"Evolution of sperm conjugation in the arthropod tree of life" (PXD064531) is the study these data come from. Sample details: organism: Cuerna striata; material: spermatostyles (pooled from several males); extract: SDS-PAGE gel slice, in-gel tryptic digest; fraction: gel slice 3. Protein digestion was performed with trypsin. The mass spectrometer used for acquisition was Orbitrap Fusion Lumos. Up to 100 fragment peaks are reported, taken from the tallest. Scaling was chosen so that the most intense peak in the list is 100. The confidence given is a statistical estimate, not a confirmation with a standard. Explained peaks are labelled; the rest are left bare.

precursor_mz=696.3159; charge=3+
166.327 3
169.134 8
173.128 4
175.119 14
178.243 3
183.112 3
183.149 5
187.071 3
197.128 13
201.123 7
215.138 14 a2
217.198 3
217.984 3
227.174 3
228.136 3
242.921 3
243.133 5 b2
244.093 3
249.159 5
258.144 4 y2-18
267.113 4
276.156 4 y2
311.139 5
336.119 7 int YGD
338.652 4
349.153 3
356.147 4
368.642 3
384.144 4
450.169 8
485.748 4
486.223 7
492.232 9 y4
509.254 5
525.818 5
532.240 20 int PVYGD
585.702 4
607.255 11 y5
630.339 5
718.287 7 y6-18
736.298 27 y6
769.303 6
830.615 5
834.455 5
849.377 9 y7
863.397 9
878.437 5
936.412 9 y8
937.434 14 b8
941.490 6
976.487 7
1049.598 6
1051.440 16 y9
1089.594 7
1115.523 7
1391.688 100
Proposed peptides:
1) ELPVYGDYVDSLEDSEEK	99%
Modifications: none | Chemical formula: C91H135N19O37 | Calculated monoisotopic mass: 2085.9266 Da | Precursor error: -0.4 ppm | Backbone bonds with an ion: 9 of 17 | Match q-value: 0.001 | Protein: Uncharacterized protein (g.24719, A0A1B6F3W6) | Position in protein: 133-150 | Residues whose order the peaks leave open: E1-L2, P3-Y8, S15-E16, E17-K18